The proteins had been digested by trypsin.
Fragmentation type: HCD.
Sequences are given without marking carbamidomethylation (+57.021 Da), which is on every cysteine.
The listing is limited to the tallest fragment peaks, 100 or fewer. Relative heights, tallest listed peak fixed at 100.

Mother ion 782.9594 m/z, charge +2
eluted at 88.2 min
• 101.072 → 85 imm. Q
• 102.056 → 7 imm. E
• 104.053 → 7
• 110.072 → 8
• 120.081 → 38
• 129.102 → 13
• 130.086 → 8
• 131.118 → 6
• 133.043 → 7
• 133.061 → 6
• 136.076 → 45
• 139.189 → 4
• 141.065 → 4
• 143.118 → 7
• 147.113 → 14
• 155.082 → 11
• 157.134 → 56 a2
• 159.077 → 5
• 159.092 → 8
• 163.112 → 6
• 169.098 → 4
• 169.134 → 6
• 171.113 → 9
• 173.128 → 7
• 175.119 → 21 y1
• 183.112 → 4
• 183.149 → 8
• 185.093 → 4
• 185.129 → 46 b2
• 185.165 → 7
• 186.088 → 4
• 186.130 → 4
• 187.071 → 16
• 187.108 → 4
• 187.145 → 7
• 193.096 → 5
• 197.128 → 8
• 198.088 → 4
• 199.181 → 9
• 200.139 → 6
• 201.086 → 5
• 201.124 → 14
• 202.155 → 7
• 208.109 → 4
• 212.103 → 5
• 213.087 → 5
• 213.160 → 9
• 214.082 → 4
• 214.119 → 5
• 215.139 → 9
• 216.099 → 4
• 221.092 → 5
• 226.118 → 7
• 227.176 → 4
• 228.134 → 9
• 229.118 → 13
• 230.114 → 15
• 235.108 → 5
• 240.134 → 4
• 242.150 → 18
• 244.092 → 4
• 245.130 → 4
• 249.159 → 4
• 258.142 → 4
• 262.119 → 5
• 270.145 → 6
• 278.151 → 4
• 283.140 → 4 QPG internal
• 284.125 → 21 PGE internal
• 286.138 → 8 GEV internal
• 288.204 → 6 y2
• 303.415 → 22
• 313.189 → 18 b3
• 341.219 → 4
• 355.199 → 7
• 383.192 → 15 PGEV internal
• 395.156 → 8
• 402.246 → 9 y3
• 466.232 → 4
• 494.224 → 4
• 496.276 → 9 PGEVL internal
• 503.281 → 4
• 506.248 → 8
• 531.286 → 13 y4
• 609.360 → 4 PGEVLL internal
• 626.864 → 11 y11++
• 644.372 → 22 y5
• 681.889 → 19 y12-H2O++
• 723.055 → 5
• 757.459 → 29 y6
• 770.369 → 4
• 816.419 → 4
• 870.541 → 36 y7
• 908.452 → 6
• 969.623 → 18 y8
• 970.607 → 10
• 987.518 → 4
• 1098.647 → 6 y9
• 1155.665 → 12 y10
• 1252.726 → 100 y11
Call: ALQPGEVLLLENLR, confident
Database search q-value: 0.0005
Cleavage: one end was not made by the enzyme
Residues the ladder does not order: A1-L2